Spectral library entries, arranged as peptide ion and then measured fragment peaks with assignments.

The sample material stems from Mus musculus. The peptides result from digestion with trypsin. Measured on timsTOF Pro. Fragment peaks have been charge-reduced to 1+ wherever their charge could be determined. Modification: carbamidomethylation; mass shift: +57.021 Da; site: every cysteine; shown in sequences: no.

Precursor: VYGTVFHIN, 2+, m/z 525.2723
    peak_mz 235.140 rel 3
    peak_mz 348.190 rel 2 label TVF internal
    peak_mz 359.210 rel 2
    peak_mz 384.205 rel 4 label VFH internal
    peak_mz 399.226 rel 3
    peak_mz 408.581 rel 4
    peak_mz 439.239 rel 2
    peak_mz 475.740 rel 2 label y8 2+
    peak_mz 476.241 rel 7
    peak_mz 507.251 rel 3
    peak_mz 514.271 rel 4
    peak_mz 515.759 rel 3
    peak_mz 523.148 rel 4
    peak_mz 530.269 rel 8 label y4
    peak_mz 542.266 rel 4
    peak_mz 545.230 rel 3
    peak_mz 549.319 rel 3
    peak_mz 584.313 rel 3
    peak_mz 606.221 rel 2
    peak_mz 616.426 rel 2
    peak_mz 629.340 rel 3 label y5
    peak_mz 630.337 rel 6
    peak_mz 642.742 rel 3
    peak_mz 649.359 rel 5
    peak_mz 650.399 rel 3
    peak_mz 655.354 rel 13
    peak_mz 662.358 rel 4
    peak_mz 668.851 rel 2
    peak_mz 723.389 rel 2
    peak_mz 730.393 rel 7 label y6
    peak_mz 739.850 rel 3
    peak_mz 770.401 rel 3
    peak_mz 787.409 rel 100 label y7
    peak_mz 820.418 rel 3
    peak_mz 945.475 rel 5
    peak_mz 950.474 rel 24 label y8
    peak_mz 1031.532 rel 16
    peak_mz 1049.549 rel 15
    peak_mz 1051.530 rel 14
    peak_mz 1264.537 rel 3
Posterior probability: 0.99

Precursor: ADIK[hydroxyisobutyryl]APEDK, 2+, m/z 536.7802
    peak_mz 262.141 rel 5 label y2
    peak_mz 300.154 rel 4 label b3
    peak_mz 317.181 rel 2
    peak_mz 328.223 rel 1 label IK[hydroxyisobutyryl] internal
    peak_mz 342.128 rel 2 label PED internal
    peak_mz 373.168 rel 1 label y3-H2O
    peak_mz 391.182 rel 2 label y3
    peak_mz 413.168 rel 2 label APED internal
    peak_mz 443.249 rel 3 label DIK[hydroxyisobutyryl] internal
    peak_mz 453.236 rel 1
    peak_mz 469.270 rel 1
    peak_mz 470.225 rel 3 label y4-H2O
    peak_mz 472.240 rel 3
    peak_mz 486.293 rel 7 label a4
    peak_mz 488.236 rel 47 label y4
    peak_mz 496.277 rel 5 label b4-H2O
    peak_mz 514.287 rel 23 label b4
    peak_mz 527.285 rel 2
    peak_mz 540.303 rel 3
    peak_mz 541.265 rel 5 label y5-H2O
    peak_mz 557.331 rel 3 label a5
    peak_mz 559.273 rel 87 label y5
    peak_mz 567.314 rel 3 label b5-H2O
    peak_mz 585.325 rel 21 label b5
    peak_mz 630.356 rel 1
    peak_mz 755.396 rel 6 label y6-H2O
    peak_mz 773.404 rel 100 label y6
    peak_mz 811.421 rel 2 label b7
    peak_mz 868.474 rel 1 label y7-H2O
    peak_mz 869.477 rel 2
    peak_mz 886.489 rel 73 label y7
    peak_mz 897.477 rel 1
    peak_mz 926.447 rel 2 label b8
    peak_mz 986.516 rel 2
    peak_mz 996.501 rel 1
    peak_mz 1001.518 rel 15 label y8
    peak_mz 1011.505 rel 5
    peak_mz 1054.545 rel 9
    peak_mz 1072.555 rel 97 label precursor
Posterior probability: 0.90